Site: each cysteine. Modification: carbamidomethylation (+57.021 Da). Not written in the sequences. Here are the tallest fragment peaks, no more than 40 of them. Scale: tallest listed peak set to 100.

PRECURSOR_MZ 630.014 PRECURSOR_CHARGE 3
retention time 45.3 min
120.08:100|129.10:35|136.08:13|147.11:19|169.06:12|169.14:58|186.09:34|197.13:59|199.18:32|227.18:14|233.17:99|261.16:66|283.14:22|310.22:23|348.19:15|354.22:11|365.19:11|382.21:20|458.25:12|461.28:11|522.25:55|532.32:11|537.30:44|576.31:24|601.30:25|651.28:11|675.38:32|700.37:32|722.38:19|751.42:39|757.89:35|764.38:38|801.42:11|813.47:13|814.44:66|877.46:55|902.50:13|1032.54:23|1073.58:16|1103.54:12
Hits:
1. FLLANTSDFKPAEHGIK	highly likely
PTMs: none | Molecular formula: C87H134N22O25 | From protein: Isoleucine--tRNA ligase (ileS, A0AAW9KAK8) | Species: Carnobacterium maltaromaticum | Precursor neutral mass: 1887.020 Da | Order taken from the database: F1-L2, N5-K10, P11-I16
Marked peaks:
120.08:100 "imm F"|129.10:35 "y_1-H2O"|136.08:13 "?"|147.11:19 "y_1"|169.06:12 "?"|169.14:58 "?"|186.09:34 "?"|197.13:59 "?"|199.18:32 "?"|227.18:14 "?"|233.17:99 "a_2"|261.16:66 "b_2"|283.14:22 "?"|310.22:23 "?"|348.19:15 "?"|354.22:11 "?"|365.19:11 "?"|382.21:20 "?"|458.25:12 "?"|461.28:11 "?"|522.25:55 "?"|532.32:11 "?"|537.30:44 "?"|576.31:24 "?"|601.30:25 "?"|651.28:11 "?"|675.38:32 "?"|700.37:32 "?"|722.38:19 "y_13^2"|751.42:39 "y_7"|757.89:35 "y_14^2"|764.38:38 "?"|801.42:11 "?"|813.47:13 "?"|814.44:66 "y_15^2"|877.46:55 "?"|902.50:13 "?"|1032.54:23 "?"|1073.58:16 "?"|1103.54:12 "?"
Likely interfering peptide: TRDIDVTTSNLVDISNK (3+, m/z 631.00): y_3 348.19, y_4 461.28, y_5 576.31, b_5 601.30, y_6 675.38, b_6 700.37, b_7 801.42, b_10 1103.54

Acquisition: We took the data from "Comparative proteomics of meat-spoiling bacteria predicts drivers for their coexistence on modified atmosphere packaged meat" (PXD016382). The sample: material: bacterial cells; medium: meat simulation medium; time: exponential growth phase. Proteolysis: trypsin. How were the spectra acquired? On Q Exactive HF-X, using HCD.